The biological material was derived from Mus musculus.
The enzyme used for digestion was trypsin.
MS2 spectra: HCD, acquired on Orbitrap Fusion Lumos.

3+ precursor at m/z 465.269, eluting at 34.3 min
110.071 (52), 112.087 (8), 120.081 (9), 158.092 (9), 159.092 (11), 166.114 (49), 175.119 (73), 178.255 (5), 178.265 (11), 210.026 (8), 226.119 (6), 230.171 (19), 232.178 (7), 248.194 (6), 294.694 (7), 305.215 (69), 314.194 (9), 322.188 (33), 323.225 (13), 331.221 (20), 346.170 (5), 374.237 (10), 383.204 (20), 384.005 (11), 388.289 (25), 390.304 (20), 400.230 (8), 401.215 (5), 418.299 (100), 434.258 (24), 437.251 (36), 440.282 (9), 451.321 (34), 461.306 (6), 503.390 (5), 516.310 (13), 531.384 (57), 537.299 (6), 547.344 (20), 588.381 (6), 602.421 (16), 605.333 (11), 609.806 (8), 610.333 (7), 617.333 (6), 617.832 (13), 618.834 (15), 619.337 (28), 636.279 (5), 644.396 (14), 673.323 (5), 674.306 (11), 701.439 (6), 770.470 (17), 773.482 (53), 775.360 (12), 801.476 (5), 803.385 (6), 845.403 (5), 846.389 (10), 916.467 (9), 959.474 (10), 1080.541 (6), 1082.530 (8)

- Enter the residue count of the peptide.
  Length: 10 residues.

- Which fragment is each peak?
  y(1) +R 175.119, y(2) +R 331.221, y(2)^2 166.114, y(6)^2 346.170, b(1) +[TMTpro]-L 418.299, b(2) +L 531.384, b(3) +A 602.421, y(1)-NH3 158.092, y(2)-NH3 314.194, y(6)-H2O 673.323, y(6)-NH3 674.306, y(7)-NH3 775.360, y(8)-H2O 845.403, y(8)-NH3 846.389, y(9)-NH3 959.474, a(1) 390.304, a(2) 503.390, imm R-NH3 112.087, tag ion 305.215

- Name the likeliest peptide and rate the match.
  [TMTpro]-LLATGGMDRR [near certain, 99%]

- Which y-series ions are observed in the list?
  y1, y2 and y6.

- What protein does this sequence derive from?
  Autophagy-related protein 16-1 (Atg16l1, Q8C0J2), residues 336 to 345.

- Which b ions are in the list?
  b1, b2 and b3.

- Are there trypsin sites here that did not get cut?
  Missed sites: 1, after R9.